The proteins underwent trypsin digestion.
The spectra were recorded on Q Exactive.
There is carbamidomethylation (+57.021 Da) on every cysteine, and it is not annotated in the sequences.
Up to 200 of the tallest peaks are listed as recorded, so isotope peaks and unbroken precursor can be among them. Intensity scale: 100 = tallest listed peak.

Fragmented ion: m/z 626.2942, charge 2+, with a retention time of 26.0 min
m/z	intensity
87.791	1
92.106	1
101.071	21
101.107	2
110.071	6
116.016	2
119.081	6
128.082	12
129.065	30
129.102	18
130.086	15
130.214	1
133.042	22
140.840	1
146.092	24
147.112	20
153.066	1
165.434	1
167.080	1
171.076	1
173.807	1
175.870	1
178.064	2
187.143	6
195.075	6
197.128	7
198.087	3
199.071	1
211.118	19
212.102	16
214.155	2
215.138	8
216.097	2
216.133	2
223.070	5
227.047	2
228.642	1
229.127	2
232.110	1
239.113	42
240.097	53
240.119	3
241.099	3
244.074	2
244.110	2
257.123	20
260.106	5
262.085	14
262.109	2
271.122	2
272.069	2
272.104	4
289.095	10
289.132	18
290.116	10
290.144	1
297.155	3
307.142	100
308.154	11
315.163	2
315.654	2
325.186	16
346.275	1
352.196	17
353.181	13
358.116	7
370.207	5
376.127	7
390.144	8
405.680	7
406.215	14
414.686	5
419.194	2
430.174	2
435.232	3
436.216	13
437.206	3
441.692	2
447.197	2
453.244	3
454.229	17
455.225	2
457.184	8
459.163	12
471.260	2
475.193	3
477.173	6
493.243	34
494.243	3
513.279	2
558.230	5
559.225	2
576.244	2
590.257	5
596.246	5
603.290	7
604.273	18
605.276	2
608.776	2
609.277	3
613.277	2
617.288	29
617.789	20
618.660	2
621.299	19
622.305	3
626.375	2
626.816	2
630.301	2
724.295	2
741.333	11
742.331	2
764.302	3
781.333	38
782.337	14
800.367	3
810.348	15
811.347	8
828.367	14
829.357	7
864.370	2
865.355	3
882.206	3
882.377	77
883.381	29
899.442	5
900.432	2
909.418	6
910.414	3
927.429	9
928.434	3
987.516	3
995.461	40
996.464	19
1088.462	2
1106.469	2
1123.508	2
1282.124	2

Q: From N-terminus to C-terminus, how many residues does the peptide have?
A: Peptide length = 10 residues.

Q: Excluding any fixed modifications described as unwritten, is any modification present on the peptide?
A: No modifications to list.

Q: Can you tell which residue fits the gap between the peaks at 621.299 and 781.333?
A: That is a gap of 160.034, so it matches cysteine (C) with carbamidomethylation (residue mass 160.031).

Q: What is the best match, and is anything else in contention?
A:
1. QQITCQSVCK: 0.99

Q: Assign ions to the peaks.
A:
ion	m/z
a1	101.071
imm(K)	101.107
y1-H2O	129.102
y1-NH3	130.086
imm(C(cam))	133.042
y1	147.112
int IT-CO	187.143
int IT-H2O	197.128
int QS-H2O	198.087
int IT	215.138
int QS	216.097
a2	229.127
int VC-CO	232.110
b2-H2O	239.113
b2-NH3	240.097
b2-H2O iso1	240.119
b2-NH3 iso1	241.099
int TC-H2O	244.074
b2	257.123
int VC	260.106
int TC	262.085
int CQ	289.095
y2-H2O	289.132
y2-NH3	290.116
int QSV-H2O	297.155
y2	307.142
int QSV	315.163
b3-H2O	352.196
b3-NH3	353.181
int CQS-H2O	358.116
b3	370.207
int CQS	376.127
int TCQ	390.144
y7++	441.692
b4-H2O	453.244
b4-NH3	454.229
int CQSV	475.193
int TCQS	477.173
y4	493.243
y4 iso1	494.243
y5-H2O	603.290
y5-NH3	604.273
y5-NH3 iso1	605.276
b5-H2O	613.277
precursor-H2O++	617.288
precursor-H2O++ iso1	617.789
y5	621.299
y5 iso1	622.305
b6-H2O	741.333
b6-H2O iso1	742.331
y6-NH3	764.302
y6	781.333
y6 iso1	782.337
b7-H2O	828.367
y7-H2O	864.370
y7-NH3	865.355
y7	882.377
y7 iso1	883.381
b8-H2O	927.429
b8-H2O iso1	928.434
y8	995.461
y8 iso1	996.464

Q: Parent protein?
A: Transmembrane 9 superfamily member (MEDL_65422, A0A8S3V8G7), residues 87 to 96; number of other genes with the same peptide: 1.

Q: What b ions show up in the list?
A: b2 and b3.

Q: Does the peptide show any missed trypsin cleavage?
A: No site was missed.

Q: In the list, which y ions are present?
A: y1, y2, y4, y5, y6, y7 and y8.